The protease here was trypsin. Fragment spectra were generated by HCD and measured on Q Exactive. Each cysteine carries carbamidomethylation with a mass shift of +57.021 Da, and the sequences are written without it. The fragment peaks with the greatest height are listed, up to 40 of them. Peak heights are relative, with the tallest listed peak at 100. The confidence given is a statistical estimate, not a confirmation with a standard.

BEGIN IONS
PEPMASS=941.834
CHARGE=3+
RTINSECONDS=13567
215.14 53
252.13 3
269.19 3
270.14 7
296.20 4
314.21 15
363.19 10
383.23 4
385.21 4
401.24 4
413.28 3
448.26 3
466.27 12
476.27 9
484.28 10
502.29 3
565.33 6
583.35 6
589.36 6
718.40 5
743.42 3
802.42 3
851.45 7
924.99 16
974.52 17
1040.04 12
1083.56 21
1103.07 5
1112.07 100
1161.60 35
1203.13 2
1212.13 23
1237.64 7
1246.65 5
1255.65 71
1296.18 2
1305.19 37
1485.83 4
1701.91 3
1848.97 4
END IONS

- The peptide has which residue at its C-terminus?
  K, that is, lysine.

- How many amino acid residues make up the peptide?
  Residues: 26.

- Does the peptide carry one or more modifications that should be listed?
  None.

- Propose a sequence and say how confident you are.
  * TLVSTVGSMVFSEGEAQRLIEILSEK, probability 99%

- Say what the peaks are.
  215.14	b2
296.20	b3-H2O
314.21	b3
363.19	y3
383.23	b4-H2O
401.24	b4
476.27	y4
484.28	b5-H2O
502.29	b5
583.35	b6-H2O
589.36	y5
718.40	y6
743.42	y13 2+
851.45	y15 2+
924.99	y16 2+
974.52	y17 2+
1040.04	y18 2+
1083.56	y19 2+
1103.07	y20-H2O 2+
1112.07	y20 2+
1161.60	y21 2+
1203.13	y22-H2O 2+
1212.13	y22 2+
1246.65	y23-H2O 2+
1255.65	y23 2+
1296.18	y24-H2O 2+
1305.19	y24 2+
1485.83	y13
1701.91	y15
1848.97	y16

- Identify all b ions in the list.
  b2, b3, b4 and b5.

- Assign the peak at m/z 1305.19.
  The m/z 1305.19 peak is y24 2+, meaning the last 24 residues (VSTVGSMVFSEGEAQRLIEILSEK), charge 2+.

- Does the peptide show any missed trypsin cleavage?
  Yes, 1: after R18.

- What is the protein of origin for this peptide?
  Ribosome-binding protein 1 (Rrbp1, Q99PL5), residues 855 to 880.